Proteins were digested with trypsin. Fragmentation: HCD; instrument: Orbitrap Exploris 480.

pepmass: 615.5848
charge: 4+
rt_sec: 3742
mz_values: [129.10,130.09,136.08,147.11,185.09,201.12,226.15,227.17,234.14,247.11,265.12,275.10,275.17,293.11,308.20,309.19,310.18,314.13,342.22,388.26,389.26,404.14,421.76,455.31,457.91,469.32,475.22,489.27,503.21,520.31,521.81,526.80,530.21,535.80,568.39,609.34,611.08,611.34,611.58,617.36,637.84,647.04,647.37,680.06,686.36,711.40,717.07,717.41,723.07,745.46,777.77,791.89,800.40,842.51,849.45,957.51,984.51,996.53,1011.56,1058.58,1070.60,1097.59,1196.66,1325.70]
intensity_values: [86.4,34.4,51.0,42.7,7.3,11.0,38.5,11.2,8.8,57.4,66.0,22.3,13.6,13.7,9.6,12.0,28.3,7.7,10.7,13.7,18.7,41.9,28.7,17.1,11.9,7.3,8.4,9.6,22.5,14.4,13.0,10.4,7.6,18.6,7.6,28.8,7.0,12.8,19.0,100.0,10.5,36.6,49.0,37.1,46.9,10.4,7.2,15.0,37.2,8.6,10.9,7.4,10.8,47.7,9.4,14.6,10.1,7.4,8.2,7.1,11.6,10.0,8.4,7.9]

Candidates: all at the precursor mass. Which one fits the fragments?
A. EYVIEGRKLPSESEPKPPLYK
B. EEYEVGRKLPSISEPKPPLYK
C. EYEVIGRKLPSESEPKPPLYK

Answer: C
b and y ions with a match: 15 for A, 10 for B and 17 for C.

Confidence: secure
Assignments: 617.36 = y5, 129.10 = y1-H2O, 265.12 = a2, 136.08 = imm. Y, 647.37 = y17+++ isotope, 842.51 = y7, 686.36 = y12++, 147.11 = y1, 404.14 = b3-H2O, 226.15 = int(PK), 723.07 = y19+++, 680.06 = y18+++, 647.04 = y17+++, 130.09 = y1-NH3, 609.34 = y16+++, 421.76 = y7++, 310.18 = y2, 503.21 = b4-H2O, 275.10 = b2-H2O, 611.58 = p-H2O++++ 2nd isotope, 535.80 = b9-H2O++, 455.31 = int(IGRK), 957.51 = b8-H2O, 520.31 = y4, 293.11 = b2, 611.34 = p-H2O++++ isotope, 309.19 = y5++, 457.91 = y12+++, 1070.60 = b9-H2O, 800.40 = b14-H2O++, 342.22 = int(GRK), 637.84 = y11++, 308.20 = int(PPL), 745.46 = y6, 314.13 = int(PSE), 530.21 = int(PSESE), 185.09 = int(PS), 1058.58 = y9, 611.08 = p-H2O++++